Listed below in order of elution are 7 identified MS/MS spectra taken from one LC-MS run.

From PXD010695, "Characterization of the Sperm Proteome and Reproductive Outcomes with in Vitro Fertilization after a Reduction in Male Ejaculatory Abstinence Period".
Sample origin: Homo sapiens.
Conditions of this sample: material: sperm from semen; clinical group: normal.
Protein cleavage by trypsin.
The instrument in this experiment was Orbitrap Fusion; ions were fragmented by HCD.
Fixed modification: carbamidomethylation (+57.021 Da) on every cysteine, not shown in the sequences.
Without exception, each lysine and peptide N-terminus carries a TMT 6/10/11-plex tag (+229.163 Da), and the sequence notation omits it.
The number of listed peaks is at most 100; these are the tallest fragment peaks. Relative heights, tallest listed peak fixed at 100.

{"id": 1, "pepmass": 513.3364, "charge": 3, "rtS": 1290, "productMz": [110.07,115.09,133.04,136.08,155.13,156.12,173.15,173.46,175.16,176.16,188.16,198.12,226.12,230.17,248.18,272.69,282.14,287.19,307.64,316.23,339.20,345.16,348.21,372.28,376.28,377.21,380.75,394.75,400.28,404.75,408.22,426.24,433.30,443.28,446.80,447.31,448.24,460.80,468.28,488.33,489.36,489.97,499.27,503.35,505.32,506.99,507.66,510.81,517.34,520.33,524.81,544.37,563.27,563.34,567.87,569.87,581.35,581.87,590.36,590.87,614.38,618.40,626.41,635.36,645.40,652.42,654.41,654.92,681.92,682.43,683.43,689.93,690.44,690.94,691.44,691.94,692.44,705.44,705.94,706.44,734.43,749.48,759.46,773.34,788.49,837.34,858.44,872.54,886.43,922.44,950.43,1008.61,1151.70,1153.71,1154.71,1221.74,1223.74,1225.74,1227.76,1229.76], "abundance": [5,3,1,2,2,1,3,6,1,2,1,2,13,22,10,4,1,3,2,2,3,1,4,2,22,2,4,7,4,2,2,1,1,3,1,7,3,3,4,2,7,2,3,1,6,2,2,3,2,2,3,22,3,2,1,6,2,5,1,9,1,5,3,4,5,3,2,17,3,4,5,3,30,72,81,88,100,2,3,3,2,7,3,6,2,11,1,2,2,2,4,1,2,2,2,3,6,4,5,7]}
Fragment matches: 376.28 y1 +K, 505.32 y2 +E, 618.40 y3 +L, 488.33 y4 2+ +K, 569.87 y5 2+ +Y, 626.41 y6 2+ +L, 287.19 b1 +G, 400.28 b2 +L, 563.34 b3 +Y, 460.80 b4 2+ +K, 517.34 b5 2+ +L, 581.87 b6 2+ +E, 372.28 a2, 507.66 precursor-NH3 3+, 136.08 imm Y, 230.17 intact tag
Rank 1: GLYKLEK (90%)
Further peaks fit a co-eluting peptide: M[Oxidation]ADCGGLPQISQPAK, 4+, precursor 512.52. Ions: 447.31 y2, 448.24 b2, 544.37 y3, 563.27 b3, 759.46 y5, 837.34 b6, 872.54 y6, 950.43 b7

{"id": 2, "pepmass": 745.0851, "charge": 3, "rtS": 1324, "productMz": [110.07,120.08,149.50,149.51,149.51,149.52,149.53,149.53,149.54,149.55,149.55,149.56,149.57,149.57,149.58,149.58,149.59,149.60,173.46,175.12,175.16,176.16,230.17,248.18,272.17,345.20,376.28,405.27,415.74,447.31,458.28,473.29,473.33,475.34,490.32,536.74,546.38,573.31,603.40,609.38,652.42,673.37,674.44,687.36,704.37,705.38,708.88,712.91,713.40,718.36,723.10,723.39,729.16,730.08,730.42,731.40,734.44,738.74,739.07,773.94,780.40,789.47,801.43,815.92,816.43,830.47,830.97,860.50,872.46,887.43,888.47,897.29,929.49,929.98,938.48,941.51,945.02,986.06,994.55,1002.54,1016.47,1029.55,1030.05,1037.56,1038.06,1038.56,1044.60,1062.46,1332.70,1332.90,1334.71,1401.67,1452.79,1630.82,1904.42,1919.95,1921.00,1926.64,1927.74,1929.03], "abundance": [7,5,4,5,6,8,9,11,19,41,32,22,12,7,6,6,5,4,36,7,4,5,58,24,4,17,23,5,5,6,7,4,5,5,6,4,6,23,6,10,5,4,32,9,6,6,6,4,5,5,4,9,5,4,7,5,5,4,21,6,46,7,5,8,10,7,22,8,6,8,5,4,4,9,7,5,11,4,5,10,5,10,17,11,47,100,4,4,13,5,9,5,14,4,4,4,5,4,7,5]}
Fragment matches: 376.28 y1 +K, 490.32 y2 +N, 603.40 y3 +L, 674.44 y4 +A, 789.47 y5 +D, 860.50 y6 +A, 609.38 y7 2+ +K, 773.94 y10 2+ +AEE, 830.97 y11 2+ +N, 888.47 y12 2+ +D, 945.02 y13 2+ +L, 345.20 b1 +D, 458.28 b2 +L, 573.31 b3 +D, 887.43 b6 +NAE, 1016.47 b7 +E, 780.40 b10 2+ +KAD, 1630.82 b11 +A, 815.92 b11 2+, 872.46 b12 2+ +L, 929.49 b13 2+ +N, 473.29 y2-NH3, 739.07 precursor-H2O 3+, 673.37 EKAD internal, 230.17 intact tag
Rank 1: DLDNAEEKADALNK (99%)

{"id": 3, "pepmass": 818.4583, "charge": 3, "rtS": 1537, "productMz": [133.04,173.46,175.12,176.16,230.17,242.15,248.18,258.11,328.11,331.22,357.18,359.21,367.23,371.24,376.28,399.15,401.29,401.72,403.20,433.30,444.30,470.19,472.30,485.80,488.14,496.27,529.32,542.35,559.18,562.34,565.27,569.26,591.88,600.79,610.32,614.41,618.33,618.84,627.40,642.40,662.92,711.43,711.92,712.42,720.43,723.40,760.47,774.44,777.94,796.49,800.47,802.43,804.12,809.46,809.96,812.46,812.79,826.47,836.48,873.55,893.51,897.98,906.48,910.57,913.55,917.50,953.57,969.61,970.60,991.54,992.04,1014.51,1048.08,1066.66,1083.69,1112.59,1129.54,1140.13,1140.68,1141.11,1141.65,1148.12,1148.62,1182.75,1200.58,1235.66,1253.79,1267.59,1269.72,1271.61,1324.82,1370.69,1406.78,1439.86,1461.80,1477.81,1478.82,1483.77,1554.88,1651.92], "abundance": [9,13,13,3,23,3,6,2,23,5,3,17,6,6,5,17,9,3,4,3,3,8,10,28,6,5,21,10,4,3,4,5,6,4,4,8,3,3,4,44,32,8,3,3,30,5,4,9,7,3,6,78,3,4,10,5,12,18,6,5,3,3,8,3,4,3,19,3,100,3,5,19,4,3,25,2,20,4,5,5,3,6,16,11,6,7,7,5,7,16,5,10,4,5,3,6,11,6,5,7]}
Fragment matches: 175.12 y1 +R, 403.20 y3 +NN, 760.47 y4 +K, 873.55 y5 +I, 970.60 y6 +P, 485.80 y6 2+, 1083.69 y7 +I, 542.35 y7 2+, 1182.75 y8 +V, 591.88 y8 2+, 1253.79 y9 +A, 627.40 y9 2+, 1324.82 y10 +A, 662.92 y10 2+, 1439.86 y11 +D, 720.43 y11 2+, 1554.88 y12 +D, 777.94 y12 2+, 1651.92 y13 +P, 826.47 y13 2+, 906.48 y14 2+ +C, 991.54 y16 2+ +GI, 1048.08 y17 2+ +L, 359.21 b1 +E, 472.30 b2 +L, 529.32 b3 +G, 642.40 b4 +I, 802.43 b5 +C, 1014.51 b7 +PD, 1129.54 b8 +D, 1200.58 b9 +A, 1271.61 b10 +A, 1370.69 b11 +V, 1483.77 b12 +I, 1140.13 b17 2+, 953.57 y6-NH3, 1066.66 y7-NH3, 711.43 y11-H2O 2+, 711.92 y11-NH3 2+, 897.98 y14-NH3 2+, 331.22 a1, 444.30 a2, 614.41 a4, 774.44 a5, 812.46 precursor-H2O 3+, 812.79 precursor-NH3 3+, 242.15 AAV internal, 258.11 DAA internal, 328.11 PDD internal, 357.18 DAAV internal, 399.15 PDDA internal, 470.19 PDDAA internal, 488.14 CPDD internal, 569.26 PDDAAV internal, 796.49 PIKNN internal, 133.04 imm C(cam), 230.17 intact tag, 712.42 y11-NH3 2+ iso1, 992.04 y16 2+ iso1
Rank 1: ELGICPDDAAVIPIKNNR (99%)

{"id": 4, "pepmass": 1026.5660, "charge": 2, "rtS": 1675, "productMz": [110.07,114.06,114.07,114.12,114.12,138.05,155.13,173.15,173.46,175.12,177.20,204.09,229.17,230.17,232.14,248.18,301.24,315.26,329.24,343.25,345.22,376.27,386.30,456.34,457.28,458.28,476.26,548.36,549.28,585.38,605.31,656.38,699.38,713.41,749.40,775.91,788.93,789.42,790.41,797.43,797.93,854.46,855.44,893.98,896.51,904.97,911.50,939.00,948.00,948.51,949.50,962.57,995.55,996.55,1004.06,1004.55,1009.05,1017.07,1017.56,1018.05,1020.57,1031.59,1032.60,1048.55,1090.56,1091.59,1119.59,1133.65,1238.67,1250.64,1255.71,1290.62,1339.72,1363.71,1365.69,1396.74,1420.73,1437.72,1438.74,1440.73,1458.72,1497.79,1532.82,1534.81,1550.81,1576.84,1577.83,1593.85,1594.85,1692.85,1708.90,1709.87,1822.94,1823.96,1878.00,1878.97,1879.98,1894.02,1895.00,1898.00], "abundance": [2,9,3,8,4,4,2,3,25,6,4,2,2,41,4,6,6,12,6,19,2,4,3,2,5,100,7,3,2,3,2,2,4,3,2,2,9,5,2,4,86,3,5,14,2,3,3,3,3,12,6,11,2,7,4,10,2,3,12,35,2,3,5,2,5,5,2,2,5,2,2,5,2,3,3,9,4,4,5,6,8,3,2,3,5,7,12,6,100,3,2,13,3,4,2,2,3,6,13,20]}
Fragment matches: 175.12 y1 +R, 232.14 y2 +G, 345.22 y3 +I, 476.26 y4 +M, 605.31 y5 +E, 962.57 y6 +K, 1238.67 y8 +FE, 1339.72 y9 +T, 1396.74 y10 +G, 1497.79 y11 +T, 749.40 y11 2+, 1594.85 y12 +P, 797.93 y12 2+, 1709.87 y13 +D, 855.44 y13 2+, 343.25 b1 +L, 458.28 b2 +D, 656.38 b4 +PT, 713.41 b5 +G, 1090.56 b8 +TFE, 788.93 b10 2+ +KE, 854.46 b11 2+ +M, 1878.00 b13 +IG, 1577.83 y12-NH3, 789.42 y12-NH3 2+, 1692.85 y13-NH3, 315.26 a1, 1017.56 precursor-H2O 2+, 1018.05 precursor-NH3 2+, 230.17 intact tag
Rank 1: LDPTGTFEKEMIGR (99%)

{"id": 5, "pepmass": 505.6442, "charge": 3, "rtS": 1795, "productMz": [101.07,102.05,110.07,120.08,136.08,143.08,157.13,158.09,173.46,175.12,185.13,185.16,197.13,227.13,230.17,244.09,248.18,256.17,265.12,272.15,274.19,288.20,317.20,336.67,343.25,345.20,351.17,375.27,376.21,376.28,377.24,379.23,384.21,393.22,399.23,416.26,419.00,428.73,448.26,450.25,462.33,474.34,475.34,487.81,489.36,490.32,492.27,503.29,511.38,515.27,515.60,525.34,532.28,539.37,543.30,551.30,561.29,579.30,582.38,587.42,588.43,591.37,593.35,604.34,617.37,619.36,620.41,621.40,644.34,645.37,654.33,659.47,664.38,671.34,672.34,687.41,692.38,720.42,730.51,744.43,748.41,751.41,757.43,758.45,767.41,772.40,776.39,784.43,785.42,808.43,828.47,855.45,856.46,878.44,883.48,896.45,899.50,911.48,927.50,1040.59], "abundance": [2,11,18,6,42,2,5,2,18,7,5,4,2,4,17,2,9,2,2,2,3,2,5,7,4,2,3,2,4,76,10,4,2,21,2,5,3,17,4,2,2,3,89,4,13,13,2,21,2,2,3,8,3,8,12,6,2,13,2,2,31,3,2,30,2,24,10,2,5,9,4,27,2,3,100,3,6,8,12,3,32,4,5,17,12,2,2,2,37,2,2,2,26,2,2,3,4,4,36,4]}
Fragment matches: 376.28 y1 +K, 475.34 y2 +V, 588.43 y3 +L, 659.47 y4 +A, 730.51 y5 +A, 317.20 b1 +S, 543.30 b3 +PE, 672.34 b4 +E, 785.42 b5 +L, 856.46 b6 +A, 927.50 b7 +A, 1040.59 b8 +L, 654.33 b4-H2O, 767.41 b5-H2O, 644.34 a4, 757.43 a5, 828.47 a6, 899.50 a7, 143.08 AA internal, 157.13 LA-CO internal, 185.13 LA internal, 256.17 LAA internal, 102.05 imm E, 230.17 intact tag
Rank 1: SPEELAALVK (99%)

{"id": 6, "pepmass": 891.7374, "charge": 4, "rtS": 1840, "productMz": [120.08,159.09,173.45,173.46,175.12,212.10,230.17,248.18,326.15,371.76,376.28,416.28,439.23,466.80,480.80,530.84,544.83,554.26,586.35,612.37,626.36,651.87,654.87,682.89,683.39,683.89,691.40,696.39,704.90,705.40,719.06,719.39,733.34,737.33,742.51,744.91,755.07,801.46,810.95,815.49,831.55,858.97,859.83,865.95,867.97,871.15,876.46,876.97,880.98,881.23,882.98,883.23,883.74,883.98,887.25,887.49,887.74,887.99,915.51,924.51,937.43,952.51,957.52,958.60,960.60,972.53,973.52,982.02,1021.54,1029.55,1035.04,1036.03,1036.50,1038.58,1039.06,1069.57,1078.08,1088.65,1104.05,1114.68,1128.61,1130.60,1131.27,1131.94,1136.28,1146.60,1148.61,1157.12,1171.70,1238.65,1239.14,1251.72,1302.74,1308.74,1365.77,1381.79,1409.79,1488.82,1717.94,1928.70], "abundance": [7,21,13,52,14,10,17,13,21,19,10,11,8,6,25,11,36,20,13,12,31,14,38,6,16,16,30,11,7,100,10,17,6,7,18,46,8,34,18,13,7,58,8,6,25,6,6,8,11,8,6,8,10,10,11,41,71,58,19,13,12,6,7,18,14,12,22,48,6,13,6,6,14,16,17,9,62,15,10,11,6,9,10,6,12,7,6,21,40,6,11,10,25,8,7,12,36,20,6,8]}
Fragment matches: 175.12 y1 +R, 742.51 y4 +PLK, 371.76 y4 2+, 958.60 y6 +SE, 1114.68 y8 +GV, 1171.70 y9 +G, 586.35 y9 2+, 1302.74 y10 +M, 651.87 y10 2+, 1488.82 y11 +W, 744.91 y11 2+, 801.46 y12 2+ +I, 858.97 y13 2+ +D, 915.51 y14 2+ +I, 972.53 y15 2+ +N, 1029.55 y16 2+ +N, 1078.08 y17 2+ +P, 719.06 y17 3+, 1128.61 y18 2+ +T, 1157.12 y19 2+ +G, 1238.65 y20 2+ +Y, 831.55 b3 +KLM, 416.28 b3 2+, 960.60 b4 +E, 480.80 b4 2+, 1088.65 b5 +Q, 544.83 b5 2+, 1251.72 b6 +Y, 626.36 b6 2+, 1308.74 b7 +G, 654.87 b7 2+, 1409.79 b8 +T, 705.40 b8 2+, 810.95 b10 2+ +PN, 867.97 b11 2+ +N, 924.51 b12 2+ +I, 982.02 b13 2+ +D, 1069.57 y17-NH3 2+, 1148.61 y19-NH3 2+, 696.39 b8-H2O 2+, 1381.79 a8, 887.49 precursor-NH3 4+, 212.10 PN internal, 326.15 PNN internal, 439.23 PNNI internal, 554.26 PNNID internal, 159.09 imm W, 230.17 intact tag, 719.39 y17 3+ iso1, 887.74 precursor-NH3 4+ iso1, 887.99 precursor-NH3 4+ iso2
Rank 1: KLMEQYGTPNNIDIWMGGVSEPLKR (99%)

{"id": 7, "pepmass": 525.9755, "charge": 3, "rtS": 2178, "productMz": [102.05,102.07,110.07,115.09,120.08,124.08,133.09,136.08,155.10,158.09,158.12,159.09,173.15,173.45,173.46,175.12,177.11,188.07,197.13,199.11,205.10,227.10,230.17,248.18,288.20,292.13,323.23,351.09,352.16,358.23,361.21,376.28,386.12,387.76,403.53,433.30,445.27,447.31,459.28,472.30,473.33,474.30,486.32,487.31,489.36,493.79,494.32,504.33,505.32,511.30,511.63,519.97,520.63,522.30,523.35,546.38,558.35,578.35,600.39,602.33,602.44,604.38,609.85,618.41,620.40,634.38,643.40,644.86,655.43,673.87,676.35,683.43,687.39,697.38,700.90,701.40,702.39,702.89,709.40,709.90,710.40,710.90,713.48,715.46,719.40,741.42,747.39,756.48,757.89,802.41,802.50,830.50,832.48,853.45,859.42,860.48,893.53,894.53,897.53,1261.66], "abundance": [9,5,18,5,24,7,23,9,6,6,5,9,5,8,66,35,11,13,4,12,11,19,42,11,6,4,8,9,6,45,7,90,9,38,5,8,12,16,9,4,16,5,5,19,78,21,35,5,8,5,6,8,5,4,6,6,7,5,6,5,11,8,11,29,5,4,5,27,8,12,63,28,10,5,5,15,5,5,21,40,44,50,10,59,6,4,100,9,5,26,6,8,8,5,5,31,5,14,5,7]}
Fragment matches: 175.12 y1 +R, 288.20 y2 +L, 323.23 y3 2+ +K, 387.76 y4 2+ +E, 445.27 y5 2+ +D, 609.85 y8 2+ +TVE, 358.23 b1 +Q, 459.28 b2 +T, 558.35 b3 +V, 687.39 b4 +E, 802.41 b5 +D, 644.86 b7 2+ +EK, 701.40 b8 2+ +L, 158.09 y1-NH3, 519.97 precursor-H2O 3+, 102.05 imm E, 230.17 intact tag
Rank 1: QTVEDEKLR (99%)